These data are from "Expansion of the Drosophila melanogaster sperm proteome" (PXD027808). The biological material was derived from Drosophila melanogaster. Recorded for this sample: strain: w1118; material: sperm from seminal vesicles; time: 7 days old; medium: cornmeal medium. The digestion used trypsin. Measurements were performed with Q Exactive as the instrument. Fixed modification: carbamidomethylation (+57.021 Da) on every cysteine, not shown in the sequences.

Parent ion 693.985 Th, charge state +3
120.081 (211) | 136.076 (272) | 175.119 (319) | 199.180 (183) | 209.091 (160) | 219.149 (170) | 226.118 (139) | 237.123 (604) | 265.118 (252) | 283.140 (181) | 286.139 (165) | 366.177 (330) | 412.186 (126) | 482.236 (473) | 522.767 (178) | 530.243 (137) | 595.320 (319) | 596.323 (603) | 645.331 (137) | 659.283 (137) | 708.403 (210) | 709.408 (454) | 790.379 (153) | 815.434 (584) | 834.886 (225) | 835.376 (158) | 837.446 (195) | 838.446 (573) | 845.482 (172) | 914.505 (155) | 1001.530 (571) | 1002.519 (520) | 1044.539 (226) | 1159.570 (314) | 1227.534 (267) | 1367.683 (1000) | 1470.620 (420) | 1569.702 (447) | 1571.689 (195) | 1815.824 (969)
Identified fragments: y1 = 175.119, y9 = 1227.534, y11 = 1470.620, y12 = 1569.702, y13 2+ = 834.886, y14 = 1815.824, b2 = 265.118, b3 = 412.186, a2 = 237.123, immonium F = 120.081, immonium Y = 136.076
Shortlist: {"TYFVVNEPYDNEYRDR": "probable"}
Modified residues: none
Calculated mass: 2078.9334 Da
Matched intensity: 32%
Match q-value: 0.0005
Protein match: Terribly reduced optic lobes, isoform BD (trol, A0ACD4DAU3)
Residues: 228-243
Precursor neutral mass: 2078.933 Da
Residues the ladder does not order: T1-Y2, N6-E7, P8-D15
Further peaks fit a co-eluting peptide: GDIVSVGLQGGEVR (2+, m/z 693.37): b3 = 286.139, y6 = 645.331, y8 = 815.434, y9 = 914.505, y10 = 1001.530